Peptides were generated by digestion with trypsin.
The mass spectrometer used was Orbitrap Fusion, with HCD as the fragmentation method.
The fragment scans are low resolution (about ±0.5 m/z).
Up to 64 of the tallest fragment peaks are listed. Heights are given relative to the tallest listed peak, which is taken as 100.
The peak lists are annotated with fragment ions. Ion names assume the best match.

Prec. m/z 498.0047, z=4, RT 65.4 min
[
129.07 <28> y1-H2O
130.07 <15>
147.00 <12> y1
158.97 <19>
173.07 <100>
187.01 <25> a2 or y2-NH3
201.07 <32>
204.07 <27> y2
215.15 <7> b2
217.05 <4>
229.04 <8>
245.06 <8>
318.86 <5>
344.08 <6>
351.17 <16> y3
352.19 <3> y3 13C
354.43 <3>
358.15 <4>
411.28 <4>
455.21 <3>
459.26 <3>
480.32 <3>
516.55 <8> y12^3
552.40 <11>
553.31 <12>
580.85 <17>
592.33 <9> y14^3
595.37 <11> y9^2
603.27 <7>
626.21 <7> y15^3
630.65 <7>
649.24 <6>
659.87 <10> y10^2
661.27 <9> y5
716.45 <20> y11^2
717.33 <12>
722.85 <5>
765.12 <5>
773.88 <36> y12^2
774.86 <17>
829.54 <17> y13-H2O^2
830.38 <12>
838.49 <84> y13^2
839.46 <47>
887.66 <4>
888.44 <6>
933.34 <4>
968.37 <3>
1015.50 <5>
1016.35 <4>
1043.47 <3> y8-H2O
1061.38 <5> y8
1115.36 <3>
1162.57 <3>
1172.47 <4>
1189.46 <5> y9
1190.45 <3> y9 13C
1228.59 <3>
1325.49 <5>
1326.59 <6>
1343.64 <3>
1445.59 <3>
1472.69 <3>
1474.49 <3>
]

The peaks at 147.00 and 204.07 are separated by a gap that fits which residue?
With a residue mass of 57.02, glycine (G) matches the gap of 57.07.

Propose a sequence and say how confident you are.
ITVEDLEKERDFYFGK (confidence 99%)

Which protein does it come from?
Microtubule-associated protein RP/EB family member 1 (mapre1.L, Q8UW78), residues 232 to 247 (shared; other genes: 4).

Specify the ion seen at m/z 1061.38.
The ion y8 gives the peak at m/z 1061.38; it corresponds to the last 8 residues (ERDFYFGK), charge 1+.